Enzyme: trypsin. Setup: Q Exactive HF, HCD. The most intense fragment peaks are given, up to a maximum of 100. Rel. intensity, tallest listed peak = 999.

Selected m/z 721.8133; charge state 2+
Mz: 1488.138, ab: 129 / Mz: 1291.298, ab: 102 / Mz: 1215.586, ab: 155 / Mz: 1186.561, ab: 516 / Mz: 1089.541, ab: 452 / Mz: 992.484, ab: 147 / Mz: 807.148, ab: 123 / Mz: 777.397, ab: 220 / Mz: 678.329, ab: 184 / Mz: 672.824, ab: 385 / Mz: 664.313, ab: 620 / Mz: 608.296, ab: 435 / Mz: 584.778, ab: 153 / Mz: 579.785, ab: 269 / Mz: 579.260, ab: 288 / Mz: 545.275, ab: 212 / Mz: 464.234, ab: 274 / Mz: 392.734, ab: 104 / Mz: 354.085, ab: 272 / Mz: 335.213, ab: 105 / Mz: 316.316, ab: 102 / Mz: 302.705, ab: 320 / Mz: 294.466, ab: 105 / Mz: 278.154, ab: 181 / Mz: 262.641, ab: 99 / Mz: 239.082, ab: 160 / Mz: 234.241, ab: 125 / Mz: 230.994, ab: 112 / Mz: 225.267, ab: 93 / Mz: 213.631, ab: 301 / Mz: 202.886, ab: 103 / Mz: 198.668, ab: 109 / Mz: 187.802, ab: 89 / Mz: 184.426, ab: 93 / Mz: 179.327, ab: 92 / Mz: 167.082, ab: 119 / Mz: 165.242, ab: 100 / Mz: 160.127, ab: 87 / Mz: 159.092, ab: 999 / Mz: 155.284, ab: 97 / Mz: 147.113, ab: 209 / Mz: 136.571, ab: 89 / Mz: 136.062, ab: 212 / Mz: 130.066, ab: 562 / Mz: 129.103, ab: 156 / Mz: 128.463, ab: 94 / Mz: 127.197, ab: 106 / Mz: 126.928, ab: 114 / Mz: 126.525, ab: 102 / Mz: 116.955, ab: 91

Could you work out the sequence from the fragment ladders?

Neutral mass 1441.612 Da (precursor m/z 721.8133, 2+).

We read the y series from the C-terminus, starting from water plus a proton (19.018):
y1 147.113: +128.095 = K
y2 278.154: +131.041 = M
y3 464.234: +186.080 = W
y4 579.260: +115.026 = D
y5 678.329: +99.069 = V
y6 777.397: +99.068 = V
y8 992.484: +215.087 = a gap that may be N + T, or Q + S (this step gives no order)
y9 1089.541: +97.057 = P
From: last y ion; to: whole peptide (MH+); difference: 353.08 = residues not identified by this step

Together the steps give [353.08 Da]P[215.087 Da]VVDWMK, with each open stretch written as its mass.

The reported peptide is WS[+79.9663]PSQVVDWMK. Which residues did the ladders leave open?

The gap of 353.08 is WS[+79.9663], calculated 353.078.
The gap of 215.087 is SQ, calculated 215.091.
The whole peptide comes to 1441.610 Da, against 1441.612 measured.

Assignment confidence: 99%
Fragment annotation: 147.11 is y(1) +K, 278.15 is y(2) +M, 464.23 is y(3) +W, 579.26 is y(4) +D, 678.33 is y(5) +V, 777.40 is y(6) +V, 992.48 is y(8) +SQ, 1089.54 is y(9) +P, 545.28 is y(9)++, 354.09 is b(2) +WS[+79.9663], 129.10 is y(1)-H2O, 579.79 is y(10)-H3PO4++, 672.82 is precursor-H3PO4++, 159.09 is imm(W)